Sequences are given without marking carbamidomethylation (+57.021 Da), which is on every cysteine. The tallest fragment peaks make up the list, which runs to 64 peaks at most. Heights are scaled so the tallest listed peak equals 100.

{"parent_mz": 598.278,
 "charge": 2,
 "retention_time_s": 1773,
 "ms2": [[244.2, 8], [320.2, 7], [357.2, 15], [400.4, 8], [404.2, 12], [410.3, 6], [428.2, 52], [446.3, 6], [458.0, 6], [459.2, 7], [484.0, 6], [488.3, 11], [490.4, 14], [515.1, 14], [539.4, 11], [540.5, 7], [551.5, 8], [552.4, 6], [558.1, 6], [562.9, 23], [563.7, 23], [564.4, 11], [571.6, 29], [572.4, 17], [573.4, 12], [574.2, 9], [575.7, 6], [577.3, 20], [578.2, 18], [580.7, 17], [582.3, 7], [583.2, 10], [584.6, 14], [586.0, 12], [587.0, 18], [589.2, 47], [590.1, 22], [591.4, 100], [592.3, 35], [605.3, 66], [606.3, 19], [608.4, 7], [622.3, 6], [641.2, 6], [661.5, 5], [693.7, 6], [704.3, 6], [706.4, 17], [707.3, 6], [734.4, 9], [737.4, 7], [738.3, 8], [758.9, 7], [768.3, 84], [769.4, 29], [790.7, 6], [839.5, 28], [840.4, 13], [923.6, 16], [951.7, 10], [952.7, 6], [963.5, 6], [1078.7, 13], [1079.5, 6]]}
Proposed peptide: GGEIAYDN[Deamidated]GSLV
Certainty: 98%
Molecular formula: C51H78N12O21
Theoretical neutral mass: 1194.5404 Da
Share of listed intensity explained: 51%
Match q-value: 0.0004
Neutral mass: 1194.541 Da
Fragment annotation: 244.2 -> b3, 357.2 -> b4, 410.3 -> b5-H2O, 428.2 -> b5, 490.4 -> y5, 589.2 -> p-H2O 2+, 591.4 -> b6, 592.3 -> b6 isotope, 605.3 -> y6, 606.3 -> y6 isotope, 706.4 -> b7, 707.3 -> b7 isotope, 768.3 -> y7, 769.4 -> y7 isotope, 839.5 -> y8, 840.4 -> y8 isotope

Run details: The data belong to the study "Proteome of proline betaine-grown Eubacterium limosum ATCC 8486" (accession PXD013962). The sample was taken from Eubacterium limosum. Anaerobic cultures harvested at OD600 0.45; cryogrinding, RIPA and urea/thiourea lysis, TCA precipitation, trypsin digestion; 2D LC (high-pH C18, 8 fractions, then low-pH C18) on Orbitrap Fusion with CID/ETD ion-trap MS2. Sample conditions: strain: ATCC 8486; material: cells; medium: defined medium with 50 mM proline betaine; treatment: growth substrate proline betaine. The digestion used trypsin. MS used: Orbitrap Fusion. MS2 resolution: low (0.5 m/z tolerance).